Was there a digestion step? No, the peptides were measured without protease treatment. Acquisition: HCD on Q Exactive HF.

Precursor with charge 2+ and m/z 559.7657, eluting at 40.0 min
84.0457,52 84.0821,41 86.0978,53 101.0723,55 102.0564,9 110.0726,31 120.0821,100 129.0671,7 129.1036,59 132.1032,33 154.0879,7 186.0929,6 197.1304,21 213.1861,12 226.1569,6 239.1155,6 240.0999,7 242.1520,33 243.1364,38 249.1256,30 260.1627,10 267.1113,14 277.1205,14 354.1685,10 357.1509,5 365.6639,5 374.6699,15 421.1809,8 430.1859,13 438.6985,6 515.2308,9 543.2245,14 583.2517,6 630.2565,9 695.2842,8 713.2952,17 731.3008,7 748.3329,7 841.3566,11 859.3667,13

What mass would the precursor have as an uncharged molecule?
By the relation M = (m/z − 1.00728) × 2, M is 1117.517 Da.

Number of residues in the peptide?
Residues: 9.

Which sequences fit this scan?
FEEHSTQQL
Conf.: firm

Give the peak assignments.
84.0457 imm E-H2O
86.0978 imm L/I
101.0723 imm Q
102.0564 imm E
110.0726 imm H
120.0821 imm F
132.1032 y1
239.1155 internal EH-CO
242.1520 y2-H2O
243.1364 y2-NH3
249.1256 a2
260.1627 y2
267.1113 internal EH
277.1205 b2
357.1509 b6-H2O²⁺
421.1809 b7-H2O²⁺
430.1859 b7²⁺
515.2308 a4
543.2245 b4
630.2565 b5
713.2952 b6-H2O
731.3008 b6
841.3566 b7-H2O
859.3667 b7

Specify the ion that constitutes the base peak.
That's imm F at m/z 120.0821, in other words the immonium ion of phenylalanine.

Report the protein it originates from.
Metal transporter CNNM1 (CNNM1, Q9NRU3), residues 872 to 880.

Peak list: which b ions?
b2, b4, b5, b6 and b7.

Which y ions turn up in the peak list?
y1 and y2.